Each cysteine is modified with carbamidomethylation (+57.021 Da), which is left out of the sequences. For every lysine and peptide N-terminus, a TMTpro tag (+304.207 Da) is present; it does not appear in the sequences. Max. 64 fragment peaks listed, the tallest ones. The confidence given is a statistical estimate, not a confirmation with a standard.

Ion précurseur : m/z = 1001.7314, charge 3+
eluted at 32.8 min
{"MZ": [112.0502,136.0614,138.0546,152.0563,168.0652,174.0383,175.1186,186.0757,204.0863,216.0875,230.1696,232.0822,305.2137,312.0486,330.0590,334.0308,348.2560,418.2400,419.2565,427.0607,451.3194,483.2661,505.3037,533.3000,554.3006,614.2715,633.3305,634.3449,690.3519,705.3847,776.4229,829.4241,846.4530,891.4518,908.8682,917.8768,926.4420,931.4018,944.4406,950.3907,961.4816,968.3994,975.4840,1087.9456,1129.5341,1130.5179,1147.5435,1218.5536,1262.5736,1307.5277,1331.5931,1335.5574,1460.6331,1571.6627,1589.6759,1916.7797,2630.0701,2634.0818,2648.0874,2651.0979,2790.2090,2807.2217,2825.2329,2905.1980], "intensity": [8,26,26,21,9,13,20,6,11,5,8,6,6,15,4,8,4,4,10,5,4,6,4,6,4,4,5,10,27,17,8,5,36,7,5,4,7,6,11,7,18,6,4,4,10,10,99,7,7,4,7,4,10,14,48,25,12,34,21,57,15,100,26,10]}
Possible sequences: {"NNTAADT[Phospho]EDEES[Phospho]DGEDRGGGTSGVR": 0.99}
Modifications: phosphorylation on T7 and phosphorylation on S12
Calculated monoisotopic mass: 3002.1736 Da
Bond coverage: 14 of 24
Taxon: Mus musculus
Order not fixed by the main ion series: T7-S12, G14-E15, G19-T21, S22-V24
Peak labels: 175.1186 (y1), 305.2137 (intact tag), 418.2400 (y4), 419.2565 (b1), 505.3037 (a2), 533.3000 (b2), 633.3305 (y7), 634.3449 (b3), 690.3519 (y8), 705.3847 (b4), 776.4229 (b5), 829.4241 (y9-NH3), 846.4530 (y9), 891.4518 (b6), 961.4816 (y10), 1129.5341 (y12-H2O), 1130.5179 (y12-NH3), 1147.5435 (y12), 1218.5536 (b9-H3PO4), 1262.5736 (y13), 1331.5931 (y14-H3PO4), 1460.6331 (y15-H3PO4), 1589.6759 (y16-H3PO4)

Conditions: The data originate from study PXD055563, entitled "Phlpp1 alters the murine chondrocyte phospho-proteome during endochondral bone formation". The analysed material came from Mus musculus. The sample: material: chondrocytes; extract: phosphopeptide enriched (Fe-NTA); fraction: 07. Digestion of the proteins employed trypsin. Spectrometer: Orbitrap Fusion Lumos.